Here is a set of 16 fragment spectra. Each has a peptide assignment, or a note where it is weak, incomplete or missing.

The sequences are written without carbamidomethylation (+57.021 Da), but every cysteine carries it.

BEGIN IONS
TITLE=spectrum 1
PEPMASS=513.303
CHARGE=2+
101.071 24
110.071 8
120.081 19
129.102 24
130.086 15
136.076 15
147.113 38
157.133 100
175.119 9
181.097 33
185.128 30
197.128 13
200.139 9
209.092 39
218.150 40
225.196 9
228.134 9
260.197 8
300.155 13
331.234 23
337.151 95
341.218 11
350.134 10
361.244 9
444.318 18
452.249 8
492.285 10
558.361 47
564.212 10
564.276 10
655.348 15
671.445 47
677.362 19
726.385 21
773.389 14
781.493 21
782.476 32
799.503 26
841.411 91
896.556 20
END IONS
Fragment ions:
101.071 → immonium Q
129.102 → y1-H2O
130.086 → y1-NH3
147.113 → y1
157.133 → LA-CO internal
185.128 → LA internal
200.139 → y2-H2O
209.092 → b2-H2O
218.150 → y2
228.134 → LN internal
331.234 → y3
337.151 → b3-H2O
341.218 → LNL internal
444.318 → y4
558.361 → y5
564.276 → b5-H2O
671.445 → y6
677.362 → b6-H2O
782.476 → y7-NH3
799.503 → y7
896.556 → y8
Plausible peptides:
1) EPQLNLLAK, near certain
Molecular formula: C46H80N12O14
Share of listed intensity explained: 67%
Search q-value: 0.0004
Order taken from the database: none

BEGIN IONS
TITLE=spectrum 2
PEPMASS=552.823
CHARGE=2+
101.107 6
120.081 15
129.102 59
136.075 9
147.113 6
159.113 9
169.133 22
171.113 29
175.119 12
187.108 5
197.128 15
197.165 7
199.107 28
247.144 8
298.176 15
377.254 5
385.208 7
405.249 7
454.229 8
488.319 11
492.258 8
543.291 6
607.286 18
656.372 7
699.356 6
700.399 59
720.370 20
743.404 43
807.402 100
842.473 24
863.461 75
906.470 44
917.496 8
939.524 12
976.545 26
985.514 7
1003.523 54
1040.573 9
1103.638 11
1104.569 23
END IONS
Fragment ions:
101.107 → a1
136.075 → immonium Y
175.119 → y1
377.254 → a3
405.249 → b3
488.319 → y4
700.399 → y6
863.461 → y7
976.545 → y8
Plausible peptides:
1) KIYPDSLLR, near certain
Molecular formula: C51H85N13O14
Share of listed intensity explained: 25%
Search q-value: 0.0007
Order taken from the database: P4-D5, S6-L8

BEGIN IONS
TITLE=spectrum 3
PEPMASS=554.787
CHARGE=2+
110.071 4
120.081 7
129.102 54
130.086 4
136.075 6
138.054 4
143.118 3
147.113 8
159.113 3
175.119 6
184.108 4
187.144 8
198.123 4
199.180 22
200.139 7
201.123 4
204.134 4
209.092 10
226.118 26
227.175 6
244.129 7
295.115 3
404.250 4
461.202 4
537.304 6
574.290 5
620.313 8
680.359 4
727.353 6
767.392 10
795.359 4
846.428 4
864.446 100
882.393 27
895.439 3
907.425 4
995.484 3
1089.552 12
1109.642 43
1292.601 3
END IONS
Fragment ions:
120.081 → immonium F
129.102 → y1-H2O
130.086 → y1-NH3
147.113 → y1
204.134 → y2
226.118 → b2-H2O
244.129 → b2
404.250 → y4
461.202 → PSFE internal
574.290 → PSFEL internal
680.359 → y6
767.392 → y7
846.428 → y8-H2O
864.446 → y8
Plausible peptides:
1) DKPSFELSGK isolated at M+1, very likely
Molecular formula: C49H78N12O17
Share of listed intensity explained: 53%
Order taken from the database: D1-K2, F5-E6, L7-S8

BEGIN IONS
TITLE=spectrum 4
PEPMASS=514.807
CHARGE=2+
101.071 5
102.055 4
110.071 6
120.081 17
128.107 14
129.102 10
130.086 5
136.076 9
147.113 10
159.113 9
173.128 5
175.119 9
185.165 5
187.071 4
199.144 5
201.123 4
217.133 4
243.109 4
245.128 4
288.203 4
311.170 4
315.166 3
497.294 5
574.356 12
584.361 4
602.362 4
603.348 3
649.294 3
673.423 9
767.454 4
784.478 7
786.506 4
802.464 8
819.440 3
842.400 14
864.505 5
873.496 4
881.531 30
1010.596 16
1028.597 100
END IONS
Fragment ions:
101.071 → a1
129.102 → y1-H2O
130.086 → y1-NH3
147.113 → y1
243.109 → b2
574.356 → y5
673.423 → y6
786.506 → y7
Plausible peptides:
1) QNIVSINLK, very likely
Molecular formula: C45H81N13O14
Share of listed intensity explained: 15%
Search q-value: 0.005
Order taken from the database: Q1-N2, S5-L8

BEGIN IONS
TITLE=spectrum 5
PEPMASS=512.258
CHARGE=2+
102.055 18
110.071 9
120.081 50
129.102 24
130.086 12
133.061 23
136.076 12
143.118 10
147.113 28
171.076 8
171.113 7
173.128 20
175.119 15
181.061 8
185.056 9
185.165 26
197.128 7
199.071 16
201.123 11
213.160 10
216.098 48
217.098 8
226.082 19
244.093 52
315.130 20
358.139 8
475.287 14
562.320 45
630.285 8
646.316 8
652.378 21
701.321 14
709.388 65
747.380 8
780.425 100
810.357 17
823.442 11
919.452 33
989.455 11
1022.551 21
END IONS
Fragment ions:
102.055 → immonium E
120.081 → immonium F
129.102 → y1-H2O
130.086 → y1-NH3
147.113 → y1
216.098 → a2
226.082 → b2-H2O
244.093 → b2
315.130 → b3
475.287 → y4
562.320 → y5
709.388 → y6
780.425 → y7
Plausible peptides:
1) NEAFSNTIK, near certain
Molecular formula: C44H70N12O16
Share of listed intensity explained: 58%
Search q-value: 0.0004
Order taken from the database: N1-E2, N6-I8

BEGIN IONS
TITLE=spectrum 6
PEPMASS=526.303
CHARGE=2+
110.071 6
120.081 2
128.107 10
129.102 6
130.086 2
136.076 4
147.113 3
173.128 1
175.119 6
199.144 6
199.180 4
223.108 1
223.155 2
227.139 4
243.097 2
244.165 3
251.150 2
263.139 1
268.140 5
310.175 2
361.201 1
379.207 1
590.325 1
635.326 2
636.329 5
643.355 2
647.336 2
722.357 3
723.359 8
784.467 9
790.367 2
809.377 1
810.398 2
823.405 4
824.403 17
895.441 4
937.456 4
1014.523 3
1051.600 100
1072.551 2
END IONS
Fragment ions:
175.119 → y1
268.140 → b2
784.467 → y8
1051.600 → parent
Plausible peptides:
1) [Gln->pyro-Glu]-QRPGLTGIAR, toss-up

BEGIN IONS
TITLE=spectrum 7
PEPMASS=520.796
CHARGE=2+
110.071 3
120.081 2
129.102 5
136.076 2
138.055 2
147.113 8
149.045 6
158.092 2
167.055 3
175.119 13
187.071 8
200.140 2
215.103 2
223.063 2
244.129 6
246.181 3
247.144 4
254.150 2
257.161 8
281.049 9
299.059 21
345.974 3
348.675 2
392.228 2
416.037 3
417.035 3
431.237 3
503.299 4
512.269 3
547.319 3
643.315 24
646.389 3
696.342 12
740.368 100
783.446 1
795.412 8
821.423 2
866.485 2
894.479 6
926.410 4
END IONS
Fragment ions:
129.102 → y1-H2O
147.113 → y1
246.181 → y2
348.675 → b6²⁺
696.342 → b6
795.412 → b7
866.485 → a8
894.479 → b8
Plausible peptides:
1) NRPNVDVVK, very likely
Molecular formula: C44H77N15O14
Share of listed intensity explained: 15%
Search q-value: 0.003
Order taken from the database: N1-D6

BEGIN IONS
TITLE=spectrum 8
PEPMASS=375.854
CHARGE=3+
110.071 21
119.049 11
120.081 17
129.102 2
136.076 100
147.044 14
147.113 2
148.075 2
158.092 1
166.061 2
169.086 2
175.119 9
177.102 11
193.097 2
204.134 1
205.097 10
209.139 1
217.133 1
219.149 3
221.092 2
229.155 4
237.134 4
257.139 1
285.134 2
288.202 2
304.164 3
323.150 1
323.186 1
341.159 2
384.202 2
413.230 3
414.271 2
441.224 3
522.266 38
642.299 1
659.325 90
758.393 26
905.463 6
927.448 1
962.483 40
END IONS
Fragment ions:
110.071 → immonium H
120.081 → immonium F
136.076 → immonium Y
158.092 → y1-NH3
175.119 → y1
177.102 → GF-CO internal
193.097 → a2
205.097 → GF internal
209.139 → VH-CO internal
221.092 → b2
237.134 → VH internal
257.139 → HF-CO internal
285.134 → HF internal
304.164 → y2
384.202 → FVH internal
441.224 → GFVH internal
522.266 → y4
642.299 → y5-NH3
659.325 → y5
758.393 → y6
905.463 → y7
962.483 → y8
Plausible peptides:
1) YGFVHFAER, near certain
Molecular formula: C54H72N14O13
Share of listed intensity explained: 87%
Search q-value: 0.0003
Order taken from the database: F6-A7

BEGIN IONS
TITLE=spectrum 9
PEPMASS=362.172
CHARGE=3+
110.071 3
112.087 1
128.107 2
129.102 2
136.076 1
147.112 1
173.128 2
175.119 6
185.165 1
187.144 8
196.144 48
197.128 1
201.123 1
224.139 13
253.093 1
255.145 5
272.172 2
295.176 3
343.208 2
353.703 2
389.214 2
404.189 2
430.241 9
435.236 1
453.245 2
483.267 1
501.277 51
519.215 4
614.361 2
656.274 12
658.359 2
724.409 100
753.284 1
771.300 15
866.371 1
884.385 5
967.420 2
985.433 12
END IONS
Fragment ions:
110.071 → immonium H
112.087 → immonium R-NH3
173.128 → a2
175.119 → y1
201.123 → b2
404.189 → y3
519.215 → y4
656.274 → y5
753.284 → y6-H2O
771.300 → y6
866.371 → y7-H2O
884.385 → y7
967.420 → y8-H2O
985.433 → y8
Plausible peptides:
1) VTLDHDNDR, near certain
Molecular formula: C43H69N15O18
Share of listed intensity explained: 20%
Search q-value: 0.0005
Order taken from the database: N7-D8

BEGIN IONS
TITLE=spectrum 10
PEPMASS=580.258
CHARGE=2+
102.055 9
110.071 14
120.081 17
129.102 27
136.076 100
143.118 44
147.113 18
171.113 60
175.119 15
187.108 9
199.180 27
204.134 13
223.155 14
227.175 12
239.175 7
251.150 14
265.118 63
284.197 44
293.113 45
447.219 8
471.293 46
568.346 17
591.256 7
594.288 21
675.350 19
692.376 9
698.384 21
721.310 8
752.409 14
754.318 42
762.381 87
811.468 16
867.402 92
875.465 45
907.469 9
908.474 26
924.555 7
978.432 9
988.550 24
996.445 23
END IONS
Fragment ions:
102.055 → immonium E
120.081 → immonium F
129.102 → y1-H2O
136.076 → immonium Y
147.113 → y1
265.118 → a2
293.113 → b2
447.219 → y4
594.288 → y5
754.318 → y6
867.402 → y7
978.432 → y8-H2O
996.445 → y8
Plausible peptides:
1) YELCFNGEK, near certain
Molecular formula: C51H74N12O17S
Share of listed intensity explained: 43%
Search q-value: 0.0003
Order taken from the database: N6-E8

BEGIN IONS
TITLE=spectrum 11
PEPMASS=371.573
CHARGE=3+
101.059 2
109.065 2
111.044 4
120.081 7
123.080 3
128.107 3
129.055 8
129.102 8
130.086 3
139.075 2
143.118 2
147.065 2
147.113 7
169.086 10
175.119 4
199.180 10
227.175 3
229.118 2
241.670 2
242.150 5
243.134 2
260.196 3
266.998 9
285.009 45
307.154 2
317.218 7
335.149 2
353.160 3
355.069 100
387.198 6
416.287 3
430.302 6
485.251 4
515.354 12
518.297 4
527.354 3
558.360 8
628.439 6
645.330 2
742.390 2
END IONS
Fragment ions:
129.102 → y1-H2O
130.086 → y1-NH3
147.113 → y1
260.196 → y2
317.218 → y3
430.302 → y4
558.360 → y6
Plausible peptides:
1) LKEALGALGLK, very likely
Molecular formula: C51H93N13O14
Share of listed intensity explained: 13%
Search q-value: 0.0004
Order taken from the database: L1-L5, G6-A7

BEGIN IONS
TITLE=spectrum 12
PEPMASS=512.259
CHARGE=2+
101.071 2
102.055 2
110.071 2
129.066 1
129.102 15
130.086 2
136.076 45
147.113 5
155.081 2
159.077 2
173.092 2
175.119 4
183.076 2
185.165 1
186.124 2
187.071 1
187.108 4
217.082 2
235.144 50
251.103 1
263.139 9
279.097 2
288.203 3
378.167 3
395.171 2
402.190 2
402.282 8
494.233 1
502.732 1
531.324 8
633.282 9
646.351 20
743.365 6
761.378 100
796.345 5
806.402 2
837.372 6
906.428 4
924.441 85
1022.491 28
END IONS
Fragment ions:
102.055 → immonium E
129.102 → y1-H2O
130.086 → y1-NH3
136.076 → immonium Y
147.113 → y1
235.144 → a2
251.103 → YD-CO internal
263.139 → b2
279.097 → YD internal
378.167 → b3
402.282 → y3
531.324 → y4
646.351 → y5
743.365 → y6-H2O
761.378 → y6
906.428 → y7-H2O
924.441 → y7
Plausible peptides:
1) VYDDEVRK, near certain
Molecular formula: C44H70N12O16
Share of listed intensity explained: 81%
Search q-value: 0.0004
Order taken from the database: V6-R7

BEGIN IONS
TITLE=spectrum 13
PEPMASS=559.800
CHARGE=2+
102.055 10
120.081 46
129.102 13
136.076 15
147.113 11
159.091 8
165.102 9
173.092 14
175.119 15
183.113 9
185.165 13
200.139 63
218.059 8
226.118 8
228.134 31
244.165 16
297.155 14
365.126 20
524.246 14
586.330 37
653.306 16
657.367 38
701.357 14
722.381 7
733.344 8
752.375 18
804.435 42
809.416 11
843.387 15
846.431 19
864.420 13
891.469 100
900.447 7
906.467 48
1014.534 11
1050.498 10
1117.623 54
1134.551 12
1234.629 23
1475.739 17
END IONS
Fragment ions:
120.081 → immonium F
175.119 → y1
200.139 → a2
228.134 → b2
297.155 → b3-H2O
586.330 → y6
657.367 → y7
804.435 → y8
891.469 → y9
Plausible peptides:
1) NLSFAGSVAPR, near certain
Molecular formula: C49H79N15O15
Share of listed intensity explained: 45%
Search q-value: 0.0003
Order taken from the database: N1-L2, G6-P10

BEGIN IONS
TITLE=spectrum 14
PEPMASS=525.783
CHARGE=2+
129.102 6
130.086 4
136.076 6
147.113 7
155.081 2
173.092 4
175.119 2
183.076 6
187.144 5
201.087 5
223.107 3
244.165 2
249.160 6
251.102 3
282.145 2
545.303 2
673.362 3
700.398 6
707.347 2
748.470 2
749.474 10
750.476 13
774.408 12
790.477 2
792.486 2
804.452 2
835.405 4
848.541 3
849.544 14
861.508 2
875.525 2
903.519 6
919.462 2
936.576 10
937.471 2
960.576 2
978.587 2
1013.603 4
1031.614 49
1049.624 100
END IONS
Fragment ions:
136.076 → immonium Y
175.119 → y1
249.160 → a2
545.303 → y4
673.362 → y5
774.408 → y6
919.462 → y7-H2O
937.471 → y7
Plausible peptides:
1) LYTQEQLR, very likely
Molecular formula: C46H75N13O15
Share of listed intensity explained: 11%
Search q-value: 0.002
Order taken from the database: E5-L7

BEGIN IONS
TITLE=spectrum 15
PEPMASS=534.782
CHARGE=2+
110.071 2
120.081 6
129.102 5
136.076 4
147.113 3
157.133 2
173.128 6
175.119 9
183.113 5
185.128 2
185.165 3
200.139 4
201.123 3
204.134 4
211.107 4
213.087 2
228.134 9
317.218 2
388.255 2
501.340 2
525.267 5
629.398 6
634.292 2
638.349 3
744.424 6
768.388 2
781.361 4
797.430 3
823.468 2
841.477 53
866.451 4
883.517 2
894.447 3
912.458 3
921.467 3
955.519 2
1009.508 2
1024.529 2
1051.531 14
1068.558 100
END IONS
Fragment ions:
120.081 → immonium F
175.119 → y1
634.292 → b5
781.361 → b6
797.430 → y6
866.451 → a7
894.447 → b7
912.458 → y7
1068.558 → parent
Plausible peptides:
1) RDFNTFIR, very likely
Molecular formula: C48H73N15O13
Share of listed intensity explained: 45%
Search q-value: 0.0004
Order taken from the database: F3-T5

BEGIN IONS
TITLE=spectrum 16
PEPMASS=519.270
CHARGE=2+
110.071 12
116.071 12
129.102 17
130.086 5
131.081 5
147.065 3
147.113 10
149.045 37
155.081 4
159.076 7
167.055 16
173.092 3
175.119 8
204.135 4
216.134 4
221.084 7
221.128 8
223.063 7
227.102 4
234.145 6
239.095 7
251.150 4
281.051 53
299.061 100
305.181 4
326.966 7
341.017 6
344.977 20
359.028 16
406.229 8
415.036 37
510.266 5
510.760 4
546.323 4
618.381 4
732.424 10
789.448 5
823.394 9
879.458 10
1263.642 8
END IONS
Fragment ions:
129.102 → y1-H2O
130.086 → y1-NH3
131.081 → a2
147.113 → y1
159.076 → b2
216.134 → y2-H2O
234.145 → y2
305.181 → y3
406.229 → y4
510.266 → parent-H2O²⁺
618.381 → y6
732.424 → y7
879.458 → y8
Plausible peptides:
1) GTM[Oxidation]NVLTASK, near certain
Molecular formula: C42H76N12O16S
Share of listed intensity explained: 19%
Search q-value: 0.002
Order taken from the database: G1-T2, V5-L6

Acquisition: The biological source of the sample is Nicotiana benthamiana. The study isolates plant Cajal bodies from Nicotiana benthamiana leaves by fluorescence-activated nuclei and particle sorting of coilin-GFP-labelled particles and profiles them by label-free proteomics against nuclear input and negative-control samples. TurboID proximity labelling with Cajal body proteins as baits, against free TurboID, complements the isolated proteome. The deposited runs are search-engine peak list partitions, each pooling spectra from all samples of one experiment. Formaldehyde-fixed leaves; FANS then FAPS of CoilinA-GFP particles, ultracentrifugation; or TurboID biotin labelling with streptavidin enrichment. SDS-PAGE in-gel digestion, C18 StageTips; nanoLC-MS/MS on Exploris 480 (top20 HCD) or Q Exactive HF (top7). Digested with trypsin. Where isotope peaks gave a fragment's charge, it was converted to its singly charged m/z.